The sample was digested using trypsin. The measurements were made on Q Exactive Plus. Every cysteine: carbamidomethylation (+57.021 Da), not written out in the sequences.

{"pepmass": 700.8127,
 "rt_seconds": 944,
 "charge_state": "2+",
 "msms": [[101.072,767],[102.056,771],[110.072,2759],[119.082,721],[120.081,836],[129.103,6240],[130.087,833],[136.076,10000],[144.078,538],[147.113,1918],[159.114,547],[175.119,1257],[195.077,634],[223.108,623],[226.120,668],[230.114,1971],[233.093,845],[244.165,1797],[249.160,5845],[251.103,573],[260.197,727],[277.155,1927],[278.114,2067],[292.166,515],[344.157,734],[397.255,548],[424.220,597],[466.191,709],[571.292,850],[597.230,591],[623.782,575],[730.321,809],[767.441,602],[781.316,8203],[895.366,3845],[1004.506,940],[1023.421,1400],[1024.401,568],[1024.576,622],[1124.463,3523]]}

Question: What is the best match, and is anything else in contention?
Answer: YITQNPSMCMR
Reliability: 99%

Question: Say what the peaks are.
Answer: 101.072 = imm. Q, 136.076 = imm. Y, 175.119 = y1, 230.114 = int. TQ, 249.160 = a2, 277.155 = b2, 344.157 = int. TQN, 466.191 = y3, 597.230 = y4, 781.316 = y6, 895.366 = y7, 1023.421 = y8, 1124.463 = y9

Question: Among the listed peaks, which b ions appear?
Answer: b2.

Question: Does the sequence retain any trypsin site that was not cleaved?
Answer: There are none.

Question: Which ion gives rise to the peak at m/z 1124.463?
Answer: That's y9 at m/z 1124.463, in other words the last 9 residues (TQNPSMCMR), charge 1+.

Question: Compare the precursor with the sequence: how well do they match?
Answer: The theoretical value, m/z 700.8096, yields a relative error of +4.4 ppm.